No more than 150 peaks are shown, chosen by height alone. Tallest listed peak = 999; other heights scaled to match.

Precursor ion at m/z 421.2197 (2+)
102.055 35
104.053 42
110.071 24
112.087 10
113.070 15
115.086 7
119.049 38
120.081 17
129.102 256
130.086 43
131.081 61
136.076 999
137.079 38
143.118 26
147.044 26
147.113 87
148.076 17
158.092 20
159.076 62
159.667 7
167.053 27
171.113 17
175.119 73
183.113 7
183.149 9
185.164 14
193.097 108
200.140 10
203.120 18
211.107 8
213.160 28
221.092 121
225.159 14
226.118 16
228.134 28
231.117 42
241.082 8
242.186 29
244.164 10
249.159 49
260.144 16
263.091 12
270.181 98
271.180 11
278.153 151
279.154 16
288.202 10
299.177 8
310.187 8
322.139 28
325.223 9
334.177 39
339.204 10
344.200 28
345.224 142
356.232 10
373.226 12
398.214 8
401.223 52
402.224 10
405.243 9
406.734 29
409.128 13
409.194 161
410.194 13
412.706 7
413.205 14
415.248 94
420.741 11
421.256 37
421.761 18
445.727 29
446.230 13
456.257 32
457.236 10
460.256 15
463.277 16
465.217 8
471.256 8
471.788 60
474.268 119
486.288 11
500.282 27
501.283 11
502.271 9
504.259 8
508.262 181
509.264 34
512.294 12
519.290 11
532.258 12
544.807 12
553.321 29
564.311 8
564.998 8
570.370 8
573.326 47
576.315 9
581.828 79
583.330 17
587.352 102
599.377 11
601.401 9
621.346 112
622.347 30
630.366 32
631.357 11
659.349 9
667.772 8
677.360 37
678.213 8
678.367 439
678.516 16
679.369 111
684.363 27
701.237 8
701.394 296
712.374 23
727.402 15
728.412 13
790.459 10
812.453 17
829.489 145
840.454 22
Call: YGIVMMK (99%)
PTMs: none | Formula: C38H64N8O9S2 | Mass error: +1.3 ppm | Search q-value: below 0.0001 | Source protein: Thiol:disulfide interchange protein-like protein (Amuc_0343, B2UMX6) | Location: 714-720 | Organism: Akkermansia muciniphila | Neutral mass: 840.425 Da | Order not shown by the fragments: none
Annotation: 147.113 (y(1)), 278.153 (y(2)), 409.194 (y(3)), 508.262 (y(4)), 621.346 (y(5)), 678.367 (y(6)), 221.092 (b(2)), 334.177 (b(3)), 129.102 (y(1)-H2O), 130.086 (y(1)-NH3), 260.144 (y(2)-H2O), 193.097 (a(2)), 412.706 (precursor-NH3++), 143.118 (GI-CO internal), 171.113 (GI internal), 185.164 (IV-CO internal), 203.120 (VM-CO internal), 213.160 (IV internal), 231.117 (VM internal), 270.181 (GIV internal), 344.200 (IVM internal), 401.223 (GIVM internal), 104.053 (imm. M), 136.076 (imm. Y), 137.079 (imm. Y isotope), 279.154 (y(2) isotope), 402.224 (GIVM internal isotope), 410.194 (y(3) isotope), 509.264 (y(4) isotope), 622.347 (y(5) isotope), 679.369 (y(6) isotope)
Another precursor seems to contribute: TGYLKNLEGLR (3+), giving 159.076 (b(2)), 175.119 (y(1)), 288.202 (y(2)), 322.139 (b(3)), 345.224 (y(3)), 474.268 (y(4)), 587.352 (y(5)), 677.360 (b(6)), 701.394 (y(6)), 829.489 (y(7))

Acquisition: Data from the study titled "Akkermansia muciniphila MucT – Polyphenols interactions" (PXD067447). Material from Akkermansia muciniphila ATCC BAA-835 was analysed. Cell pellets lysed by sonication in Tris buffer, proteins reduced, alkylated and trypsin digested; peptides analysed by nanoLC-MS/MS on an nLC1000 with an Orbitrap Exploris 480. Sample details: strain: MucT (ATCC BAA-835); material: cells; medium: basal medium; treatment: vehicle control; time: 12 h. Protein cleavage by trypsin. MS2 spectra: HCD, acquired on Orbitrap Exploris 480.